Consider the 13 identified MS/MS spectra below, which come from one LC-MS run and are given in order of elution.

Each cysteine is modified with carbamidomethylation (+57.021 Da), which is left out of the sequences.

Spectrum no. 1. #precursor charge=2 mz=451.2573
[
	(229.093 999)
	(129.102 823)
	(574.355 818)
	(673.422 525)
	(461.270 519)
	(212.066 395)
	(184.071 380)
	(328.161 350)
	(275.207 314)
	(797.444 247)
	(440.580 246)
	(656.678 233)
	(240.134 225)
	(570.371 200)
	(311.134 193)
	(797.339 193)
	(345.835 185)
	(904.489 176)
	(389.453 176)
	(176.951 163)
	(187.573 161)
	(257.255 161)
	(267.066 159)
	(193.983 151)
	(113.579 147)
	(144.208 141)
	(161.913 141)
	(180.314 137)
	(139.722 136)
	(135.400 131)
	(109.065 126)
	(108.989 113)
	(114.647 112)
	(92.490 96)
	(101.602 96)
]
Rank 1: NNVLGEKK
How sure: almost certain
Modified residues: none
Molecular formula: C38H68N12O13
Theoretical neutral mass: 900.5029 Da
Explained intensity: 53%
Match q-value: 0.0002
Taxon: Flavobacterium johnsoniae
Explained peaks:
ion	m/z
y1-18	129.102
b2-17	212.066
b2	229.093
y2	275.207
b3-17	311.134
b3	328.161
y4	461.270
y5	574.355
y6	673.422

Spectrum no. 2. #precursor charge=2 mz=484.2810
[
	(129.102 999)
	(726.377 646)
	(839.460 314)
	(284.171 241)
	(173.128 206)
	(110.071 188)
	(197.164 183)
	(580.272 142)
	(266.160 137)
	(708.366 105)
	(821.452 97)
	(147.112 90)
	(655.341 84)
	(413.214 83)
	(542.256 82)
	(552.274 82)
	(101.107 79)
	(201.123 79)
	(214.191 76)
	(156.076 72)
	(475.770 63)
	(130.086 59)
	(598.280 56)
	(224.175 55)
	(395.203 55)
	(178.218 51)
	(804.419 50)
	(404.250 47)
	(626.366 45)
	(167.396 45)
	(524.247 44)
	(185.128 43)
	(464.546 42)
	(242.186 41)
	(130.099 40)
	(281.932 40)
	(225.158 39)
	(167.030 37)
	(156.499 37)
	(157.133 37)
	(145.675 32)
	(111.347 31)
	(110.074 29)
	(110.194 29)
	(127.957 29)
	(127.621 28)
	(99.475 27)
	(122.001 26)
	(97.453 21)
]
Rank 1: KIAIEEHK
How sure: almost certain
Modified residues: none
Molecular formula: C43H74N12O13
Theoretical neutral mass: 966.5498 Da
Explained intensity: 72%
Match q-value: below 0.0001
Taxon: Flavobacterium johnsoniae
Explained peaks:
ion	m/z
a1	101.107
imm. H	110.071
y1-18	129.102
y1-17	130.086
y1	147.112
internal IA-28	157.133
internal IA	185.128
a2	214.191
b2-18	224.175
b2-17	225.158
b2	242.186
y2-18	266.160
y2	284.171
y3-18	395.203
y3	413.214
prec-17^2+	475.770
y4-18	524.247
y4	542.256
y5	655.341
y6-18	708.366
y6	726.377
b7-17	804.419
b7	821.452
y7	839.460

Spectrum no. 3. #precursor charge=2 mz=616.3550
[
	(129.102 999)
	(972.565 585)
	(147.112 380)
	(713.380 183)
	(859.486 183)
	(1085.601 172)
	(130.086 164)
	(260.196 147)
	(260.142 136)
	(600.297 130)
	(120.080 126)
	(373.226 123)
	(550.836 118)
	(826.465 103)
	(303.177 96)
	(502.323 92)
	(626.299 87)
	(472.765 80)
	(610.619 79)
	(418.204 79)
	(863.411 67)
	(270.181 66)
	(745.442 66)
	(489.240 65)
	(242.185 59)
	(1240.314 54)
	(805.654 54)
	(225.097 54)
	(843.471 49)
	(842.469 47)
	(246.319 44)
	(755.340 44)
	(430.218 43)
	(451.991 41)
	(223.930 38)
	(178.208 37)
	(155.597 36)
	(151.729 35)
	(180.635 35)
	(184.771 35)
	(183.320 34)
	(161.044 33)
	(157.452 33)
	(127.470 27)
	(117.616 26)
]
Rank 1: MKLNKDEIIK
How sure: almost certain
Modified residues: none
Molecular formula: C54H98N14O16S
Theoretical neutral mass: 1230.7006 Da
Explained intensity: 63%
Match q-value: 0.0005
Taxon: Flavobacterium johnsoniae
Explained peaks:
ion	m/z
y1-18	129.102
y1-17	130.086
y1	147.112
y2-18	242.185
b2	260.142
y2	260.196
b3	373.226
b7^2+	430.218
y4	502.323
y9^2+	550.836
y6	745.442
y7	859.486
y8	972.565
b9	1085.601
Likely co-fragmented peptide: NRPFGSFGTQEHADAGR, charge 3, m/z 616.29; its peaks: y3 303.177, y4 418.204, y5 489.240, y6 626.299, y7 755.340, b8 863.411

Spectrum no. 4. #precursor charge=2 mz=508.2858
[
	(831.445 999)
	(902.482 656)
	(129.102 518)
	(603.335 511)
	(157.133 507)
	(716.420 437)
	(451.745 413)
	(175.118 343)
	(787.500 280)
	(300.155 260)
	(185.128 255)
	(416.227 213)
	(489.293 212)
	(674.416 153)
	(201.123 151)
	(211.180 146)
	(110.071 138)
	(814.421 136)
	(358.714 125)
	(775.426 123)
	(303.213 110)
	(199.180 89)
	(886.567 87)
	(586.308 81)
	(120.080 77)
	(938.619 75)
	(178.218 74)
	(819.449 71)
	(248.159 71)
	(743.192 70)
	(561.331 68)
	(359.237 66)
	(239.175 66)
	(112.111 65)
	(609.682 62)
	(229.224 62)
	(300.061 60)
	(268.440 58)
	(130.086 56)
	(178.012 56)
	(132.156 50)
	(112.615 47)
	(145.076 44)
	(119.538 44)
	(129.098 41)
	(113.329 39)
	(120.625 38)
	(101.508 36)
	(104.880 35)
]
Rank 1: LADLNWKR
How sure: almost certain
Modified residues: none
Molecular formula: C46H74N14O12
Theoretical neutral mass: 1014.5611 Da
Explained intensity: 63%
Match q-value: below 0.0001
Taxon: Flavobacterium johnsoniae
Explained peaks:
ion	m/z
a2	157.133
y1	175.118
b2	185.128
b3	300.155
y2	303.213
y5^2+	358.714
y6^2+	416.227
y7^2+	451.745
y3	489.293
y4-17	586.308
y4	603.335
y5	716.420
y6-17	814.421
y6	831.445
y7	902.482
Likely co-fragmented peptide: KVIIISSVR, charge 2, m/z 507.84; its peaks: y5 561.331, y6 674.416, y7 787.500, y8 886.567

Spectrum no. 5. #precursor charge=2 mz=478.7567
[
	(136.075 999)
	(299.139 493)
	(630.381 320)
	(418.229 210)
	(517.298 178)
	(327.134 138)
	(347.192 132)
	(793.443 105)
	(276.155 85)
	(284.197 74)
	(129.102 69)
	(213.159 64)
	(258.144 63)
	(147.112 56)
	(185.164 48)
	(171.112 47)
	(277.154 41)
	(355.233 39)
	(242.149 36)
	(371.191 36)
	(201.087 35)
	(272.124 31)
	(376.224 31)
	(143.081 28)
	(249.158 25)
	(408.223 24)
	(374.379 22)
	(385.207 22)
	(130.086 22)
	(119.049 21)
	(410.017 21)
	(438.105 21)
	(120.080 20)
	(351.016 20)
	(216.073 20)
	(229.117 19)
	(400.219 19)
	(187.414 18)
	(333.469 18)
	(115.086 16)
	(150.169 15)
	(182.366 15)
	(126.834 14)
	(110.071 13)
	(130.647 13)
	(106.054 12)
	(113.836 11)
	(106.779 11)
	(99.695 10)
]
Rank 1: YYIVAAEK
How sure: almost certain
Modified residues: none
Molecular formula: C46H69N9O13
Theoretical neutral mass: 955.5015 Da
Explained intensity: 91%
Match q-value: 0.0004
Taxon: Flavobacterium johnsoniae
Explained peaks:
ion	m/z
internal AA-28	115.086
y1-18	129.102
y1-17	130.086
imm. Y	136.075
internal AA	143.081
y1	147.112
internal VA	171.112
internal IV-28	185.164
internal AE	201.087
internal IV	213.159
internal VAA	242.149
internal YI-28	249.158
y2-18	258.144
internal AAE	272.124
y2	276.155
internal YI	277.154
internal IVA	284.197
a2	299.139
b2	327.134
y3	347.192
internal IVAA	355.233
internal VAAE	371.191
internal YIV	376.224
y4-18	400.219
y4	418.229
y5	517.298
y6	630.381
y7	793.443

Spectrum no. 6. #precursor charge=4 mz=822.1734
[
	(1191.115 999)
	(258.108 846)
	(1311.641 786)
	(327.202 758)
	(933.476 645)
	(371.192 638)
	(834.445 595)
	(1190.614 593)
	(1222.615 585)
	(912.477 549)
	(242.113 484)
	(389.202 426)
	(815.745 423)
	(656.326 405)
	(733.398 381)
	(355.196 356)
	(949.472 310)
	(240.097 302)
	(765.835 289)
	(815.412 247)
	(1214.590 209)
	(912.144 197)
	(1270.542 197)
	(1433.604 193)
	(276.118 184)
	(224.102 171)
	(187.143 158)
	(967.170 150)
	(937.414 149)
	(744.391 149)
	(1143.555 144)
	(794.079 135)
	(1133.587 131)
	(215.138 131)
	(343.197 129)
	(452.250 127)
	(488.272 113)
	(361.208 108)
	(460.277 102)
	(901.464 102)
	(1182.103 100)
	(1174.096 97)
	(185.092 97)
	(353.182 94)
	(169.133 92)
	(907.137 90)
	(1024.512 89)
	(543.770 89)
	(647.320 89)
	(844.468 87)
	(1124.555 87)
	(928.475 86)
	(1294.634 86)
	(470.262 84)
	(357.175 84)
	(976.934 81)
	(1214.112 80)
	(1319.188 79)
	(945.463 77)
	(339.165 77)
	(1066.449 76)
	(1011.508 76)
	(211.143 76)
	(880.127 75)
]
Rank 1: SSTIVPSGIPVHRPM[+15.9949]GQTLPAGHDTPVFGASR
How sure: highly likely
Modified residues: oxidation on M15
Molecular formula: C143H229N43O44S
Theoretical neutral mass: 3284.6724 Da
Explained intensity: 70%
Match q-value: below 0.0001
Taxon: Flavobacterium johnsoniae
Explained peaks:
ion	m/z
internal PS	185.092
internal TI-28	187.143
internal IP	211.143
internal TI	215.138
internal PSG-18	224.102
internal PSG	242.113
b3-18	258.108
b3	276.118
internal QTL	343.197
internal PSGI	355.196
a4	361.208
b4-18	371.192
b4	389.202
internal PSGIP	452.250
a5	460.277
b5-18	470.262
b5	488.272
y10^2+	543.770
y13-18^2+	647.320
y13^2+	656.326
y7	733.398
y23^3+	815.412
y23^3+ isotope	815.745
y8	834.445
y27^3+	933.476
y9	949.472
y21^2+	1124.555
y11	1143.555
y22^2+	1174.096
y23-64^2+	1190.614
y23-64^2+ isotope	1191.115
y23-17^2+	1214.112
y12	1214.590
y23^2+	1222.615
y13	1311.641

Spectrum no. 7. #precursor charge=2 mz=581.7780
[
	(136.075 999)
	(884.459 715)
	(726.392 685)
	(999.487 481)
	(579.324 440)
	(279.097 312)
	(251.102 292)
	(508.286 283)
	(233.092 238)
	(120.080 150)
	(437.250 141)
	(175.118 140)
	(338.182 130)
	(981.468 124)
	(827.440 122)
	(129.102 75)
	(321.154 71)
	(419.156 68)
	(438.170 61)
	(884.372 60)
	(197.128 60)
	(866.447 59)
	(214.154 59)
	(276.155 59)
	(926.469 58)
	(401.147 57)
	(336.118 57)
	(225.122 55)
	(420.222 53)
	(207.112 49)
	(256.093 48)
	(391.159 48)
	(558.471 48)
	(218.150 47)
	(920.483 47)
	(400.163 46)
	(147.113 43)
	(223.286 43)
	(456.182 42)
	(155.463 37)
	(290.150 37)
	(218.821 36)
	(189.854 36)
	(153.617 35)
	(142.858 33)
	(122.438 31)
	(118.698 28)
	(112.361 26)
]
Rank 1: YDGTFAAVYR
How sure: almost certain
Modified residues: none
Molecular formula: C54H75N13O16
Theoretical neutral mass: 1161.5455 Da
Explained intensity: 78%
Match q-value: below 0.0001
Taxon: Flavobacterium johnsoniae
Explained peaks:
ion	m/z
imm. F	120.080
imm. Y	136.075
y1	175.118
a2	251.102
b2	279.097
internal FAA	290.150
y2-17	321.154
b3	336.118
y2	338.182
b4-18	419.156
y3-17	420.222
y3	437.250
y4	508.286
y5	579.324
y6	726.392
y7	827.440
y8-18	866.447
y8	884.459
y9-18	981.468
y9	999.487

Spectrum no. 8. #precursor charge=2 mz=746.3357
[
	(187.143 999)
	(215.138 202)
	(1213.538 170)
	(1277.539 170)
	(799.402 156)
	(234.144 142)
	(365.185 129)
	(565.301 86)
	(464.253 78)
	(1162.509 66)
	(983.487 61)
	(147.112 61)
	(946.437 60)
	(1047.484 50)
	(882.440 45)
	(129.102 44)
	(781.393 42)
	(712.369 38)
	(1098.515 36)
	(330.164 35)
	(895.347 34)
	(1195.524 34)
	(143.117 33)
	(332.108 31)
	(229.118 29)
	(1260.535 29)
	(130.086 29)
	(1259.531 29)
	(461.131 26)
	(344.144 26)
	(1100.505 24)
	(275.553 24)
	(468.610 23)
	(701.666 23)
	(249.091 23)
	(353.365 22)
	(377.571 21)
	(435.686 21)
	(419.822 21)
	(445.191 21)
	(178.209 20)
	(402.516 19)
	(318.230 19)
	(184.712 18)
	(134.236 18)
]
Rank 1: TLDDTM[+15.9949]SFTVMSK
How sure: almost certain
Modified residues: oxidation on M6
Molecular formula: C62H102N14O24S2
Theoretical neutral mass: 1490.6633 Da
Explained intensity: 88%
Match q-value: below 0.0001
Taxon: Flavobacterium johnsoniae
Explained peaks:
ion	m/z
y1-18	129.102
y1-17	130.086
y1	147.112
a2	187.143
b2	215.138
internal LD	229.118
y2	234.144
internal TM[+15.9949]	249.091
b3	330.164
internal DDT	332.108
internal LDD	344.144
y3	365.185
b4	445.191
y4	464.253
y5	565.301
y6	712.369
y7-18	781.393
y7	799.402
y8-64	882.440
y8	946.437
y9-64	983.487
y9	1047.484
y10-64	1098.515
y10	1162.509
y11-64	1213.538
y11-18	1259.531
y11-18 isotope	1260.535
y11	1277.539

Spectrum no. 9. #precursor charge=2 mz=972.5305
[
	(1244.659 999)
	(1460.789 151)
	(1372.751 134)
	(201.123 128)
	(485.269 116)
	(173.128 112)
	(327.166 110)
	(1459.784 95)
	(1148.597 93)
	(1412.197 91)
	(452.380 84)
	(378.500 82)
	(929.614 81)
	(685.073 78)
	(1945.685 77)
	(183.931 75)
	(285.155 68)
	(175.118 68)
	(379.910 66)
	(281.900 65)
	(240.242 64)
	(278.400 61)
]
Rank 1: TVGNLSKPEEFNNIIIR
How sure: highly likely
Modified residues: none
Molecular formula: C86H142N24O27
Theoretical neutral mass: 1943.0476 Da
Explained intensity: 65%
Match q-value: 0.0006
Taxon: Flavobacterium johnsoniae
Explained peaks:
ion	m/z
a2	173.128
y1	175.118
b2	201.123
internal GNL	285.155
b5	485.269
y10	1244.659
y11	1372.751
y12	1459.784
y12 isotope	1460.789

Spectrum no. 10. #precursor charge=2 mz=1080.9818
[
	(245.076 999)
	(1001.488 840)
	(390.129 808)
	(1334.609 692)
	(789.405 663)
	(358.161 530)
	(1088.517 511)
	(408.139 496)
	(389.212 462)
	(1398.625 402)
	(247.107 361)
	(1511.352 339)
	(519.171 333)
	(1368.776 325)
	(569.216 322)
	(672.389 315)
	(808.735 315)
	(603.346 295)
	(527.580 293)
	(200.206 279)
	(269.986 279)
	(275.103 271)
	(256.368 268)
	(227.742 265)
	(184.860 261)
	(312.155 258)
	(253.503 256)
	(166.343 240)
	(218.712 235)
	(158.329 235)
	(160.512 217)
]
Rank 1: EYDEIIYM[+15.9949]SPDGETLNQK
How sure: highly likely
Modified residues: oxidation on M8
Molecular formula: C93H141N21O36S
Theoretical neutral mass: 2159.9569 Da
Explained intensity: 53%
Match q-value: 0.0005
Taxon: Flavobacterium johnsoniae
Explained peaks:
ion	m/z
internal DE	245.076
b2-18	275.103
internal DEI	358.161
y3	389.212
b3-18	390.129
b3	408.139
b4-18	519.171
y5	603.346
y7	789.405
y9	1001.488
y10	1088.517
y12	1398.625

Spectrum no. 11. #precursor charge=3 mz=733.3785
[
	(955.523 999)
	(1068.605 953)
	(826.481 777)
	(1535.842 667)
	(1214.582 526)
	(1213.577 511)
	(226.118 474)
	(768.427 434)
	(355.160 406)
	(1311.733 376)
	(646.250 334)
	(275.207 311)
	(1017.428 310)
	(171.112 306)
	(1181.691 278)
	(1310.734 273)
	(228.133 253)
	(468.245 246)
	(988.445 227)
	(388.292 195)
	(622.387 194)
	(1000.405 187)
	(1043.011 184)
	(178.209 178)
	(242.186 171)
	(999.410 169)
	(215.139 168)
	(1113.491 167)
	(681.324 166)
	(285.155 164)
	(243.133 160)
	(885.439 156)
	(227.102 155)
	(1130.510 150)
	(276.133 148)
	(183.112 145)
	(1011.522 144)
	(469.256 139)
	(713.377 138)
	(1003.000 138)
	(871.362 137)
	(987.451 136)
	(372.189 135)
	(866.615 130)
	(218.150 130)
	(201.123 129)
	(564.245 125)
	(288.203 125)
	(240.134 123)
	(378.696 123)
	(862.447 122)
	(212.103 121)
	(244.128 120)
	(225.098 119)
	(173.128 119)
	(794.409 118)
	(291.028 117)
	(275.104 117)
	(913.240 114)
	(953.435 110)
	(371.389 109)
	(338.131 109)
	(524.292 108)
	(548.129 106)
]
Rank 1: IGNSGSM[+15.9949]PQEIIEGFAYLKK
How sure: highly likely
Modified residues: oxidation on M7
Molecular formula: C98H156N24O31S
Theoretical neutral mass: 2197.1089 Da
Explained intensity: 65%
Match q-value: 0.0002
Taxon: Flavobacterium johnsoniae
Explained peaks:
ion	m/z
b2	171.112
internal EI-28	215.139
internal PQ	226.118
internal LK	242.186
internal EI	243.133
y2	275.207
internal GFA	276.133
b3	285.155
b4-17	355.160
b4	372.189
y3	388.292
internal PQEI	468.245
y8-18^2+	469.256
y5	622.387
b7-17	646.250
y13^2+	768.427
y7	826.481
b9-17	871.362
b10-64	953.435
y8	955.523
b10-18	999.410
b10-17	1000.405
b10	1017.428
y19^2+	1043.011
y9	1068.605
b11-17	1113.491
b11	1130.510
y10	1181.691
y11	1310.734
y11 isotope	1311.733
y13	1535.842

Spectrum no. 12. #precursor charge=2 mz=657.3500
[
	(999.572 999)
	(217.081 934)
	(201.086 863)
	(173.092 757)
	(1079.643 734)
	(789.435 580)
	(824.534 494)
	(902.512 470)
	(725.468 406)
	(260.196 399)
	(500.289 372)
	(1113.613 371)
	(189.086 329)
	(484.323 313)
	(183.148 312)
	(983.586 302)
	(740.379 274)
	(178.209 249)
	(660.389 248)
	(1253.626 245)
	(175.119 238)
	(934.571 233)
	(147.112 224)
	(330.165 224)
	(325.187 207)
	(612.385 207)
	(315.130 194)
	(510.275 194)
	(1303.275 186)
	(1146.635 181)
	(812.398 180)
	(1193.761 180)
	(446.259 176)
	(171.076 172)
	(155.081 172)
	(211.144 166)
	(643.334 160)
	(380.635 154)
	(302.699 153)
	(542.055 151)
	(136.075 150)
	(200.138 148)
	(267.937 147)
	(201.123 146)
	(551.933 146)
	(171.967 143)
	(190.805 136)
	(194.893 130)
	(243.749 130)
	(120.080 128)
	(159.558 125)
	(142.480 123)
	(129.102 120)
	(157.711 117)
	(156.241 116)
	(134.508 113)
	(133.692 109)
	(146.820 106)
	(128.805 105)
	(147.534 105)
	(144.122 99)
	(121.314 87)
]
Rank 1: AENPIETIADLK
How sure: almost certain
Modified residues: none
Molecular formula: C57H96N14O21
Theoretical neutral mass: 1312.6874 Da
Explained intensity: 37%
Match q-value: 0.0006
Taxon: Flavobacterium johnsoniae
Explained peaks:
ion	m/z
y1-18	129.102
y1	147.112
a2	173.092
b2	201.086
y2	260.196
b3	315.130
internal NPI	325.187
y4	446.259
y9^2+	500.289
y6	660.389
y7	789.435
y8	902.512
y9	999.572
y10	1113.613

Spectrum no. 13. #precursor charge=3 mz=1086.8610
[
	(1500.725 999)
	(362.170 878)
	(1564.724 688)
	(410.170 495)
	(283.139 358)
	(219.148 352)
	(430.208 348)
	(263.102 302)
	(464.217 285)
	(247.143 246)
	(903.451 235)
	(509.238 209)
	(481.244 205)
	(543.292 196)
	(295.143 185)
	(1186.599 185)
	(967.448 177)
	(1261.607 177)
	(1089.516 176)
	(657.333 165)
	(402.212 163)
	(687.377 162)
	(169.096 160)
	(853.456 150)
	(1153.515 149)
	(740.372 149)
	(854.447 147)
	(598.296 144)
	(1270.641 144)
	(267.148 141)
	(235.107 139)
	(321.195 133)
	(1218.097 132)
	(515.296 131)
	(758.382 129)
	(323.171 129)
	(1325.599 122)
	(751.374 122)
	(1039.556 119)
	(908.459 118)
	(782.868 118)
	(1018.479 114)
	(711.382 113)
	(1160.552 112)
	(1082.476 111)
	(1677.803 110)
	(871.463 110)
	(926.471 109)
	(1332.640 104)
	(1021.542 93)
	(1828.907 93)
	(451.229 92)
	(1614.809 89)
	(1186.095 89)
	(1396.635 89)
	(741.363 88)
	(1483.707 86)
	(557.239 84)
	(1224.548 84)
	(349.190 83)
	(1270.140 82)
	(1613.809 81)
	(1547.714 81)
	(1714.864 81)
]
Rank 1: VFDFFPAPGQFINTLPAATAADTDETM[+15.9949]RAK
How sure: highly likely
Modified residues: oxidation on M27
Molecular formula: C147H220N36O46S
Theoretical neutral mass: 3257.5703 Da
Explained intensity: 71%
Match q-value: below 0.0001
Taxon: Flavobacterium johnsoniae
Explained peaks:
ion	m/z
a2	219.148
b2	247.143
internal PGQ	283.139
internal PAPG	323.171
b3	362.170
internal FDF	410.170
internal PGQF	430.208
internal PAPGQ	451.229
a4	481.244
b4	509.238
internal PGQFI	543.292
internal FDFF	557.239
internal PAPGQF	598.296
internal PGQFIN	657.333
y6-64	687.377
y6	751.374
y15^2+	782.868
y8-64	903.451
y8	967.448
y9-64	1018.479
y9	1082.476
y10-64	1089.516
y10	1153.515
y11-64	1160.552
y23-64^2+	1186.095
y23-64^2+ isotope	1186.599
y23^2+	1218.097
y11	1224.548
y12-64	1261.607
y12	1325.599
y13-64	1332.640
y13	1396.635
y15-64	1500.725
y15	1564.724
y16-64	1613.809
y16-64 isotope	1614.809
y16	1677.803
y17-64	1714.864
y18-64	1828.907

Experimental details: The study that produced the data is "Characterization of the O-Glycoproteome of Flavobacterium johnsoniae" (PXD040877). Species of origin: Flavobacterium johnsoniae UW101. Cells fractionated into membrane, soluble and culture fluid; SDS-PAGE, 12 gel bands excised, in-gel trypsin digestion; label-free LC-MS/MS on Orbitrap Fusion Lumos. Conditions of this sample: strain: UW101; extract: SDS-PAGE gel bands, trypsin digest. The digesting enzyme was trypsin. Acquisition instrument: Orbitrap Fusion Lumos.